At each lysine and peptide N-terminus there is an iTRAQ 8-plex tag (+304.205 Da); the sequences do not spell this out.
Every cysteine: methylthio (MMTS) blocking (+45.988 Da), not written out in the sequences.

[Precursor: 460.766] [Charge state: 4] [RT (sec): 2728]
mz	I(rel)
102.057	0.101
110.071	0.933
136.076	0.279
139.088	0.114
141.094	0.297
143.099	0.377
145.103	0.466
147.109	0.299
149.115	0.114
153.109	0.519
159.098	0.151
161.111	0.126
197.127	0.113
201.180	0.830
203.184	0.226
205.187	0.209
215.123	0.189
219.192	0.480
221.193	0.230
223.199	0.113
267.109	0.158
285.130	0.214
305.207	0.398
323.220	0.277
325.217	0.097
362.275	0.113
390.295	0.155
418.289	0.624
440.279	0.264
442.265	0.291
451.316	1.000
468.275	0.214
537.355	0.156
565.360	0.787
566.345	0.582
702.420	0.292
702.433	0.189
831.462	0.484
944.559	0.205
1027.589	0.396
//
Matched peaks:
- y1+ +K, 451.316
- y2+ +D, 566.345
- b1+ +I, 418.289
- b2+ +F, 565.360
- b3+ +H, 702.420
- b4+ +E, 831.462
- b5+ +L, 944.559
- b6-H2O+, 1027.589
- a1+, 390.295
- int HE, 267.109
- H immonium, 110.071
Best match: IFHELTQTDK (high)
PTMs: only the fixed ones
Chemical formula: C69[13C]14H134N20[15N]2O24
Calculated monoisotopic mass: 1839.0352 Da
Matched intensity: 43%
Backbone bonds with an ion: 7 of 9
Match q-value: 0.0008
Taxon: Homo sapiens

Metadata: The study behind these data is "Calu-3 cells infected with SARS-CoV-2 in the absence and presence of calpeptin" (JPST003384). The sample originates from Homo sapiens. Recorded for this sample: strain: Calu-3; material: cells. Digest: trypsin. Measurements were performed with TripleTOF 5600 as the instrument.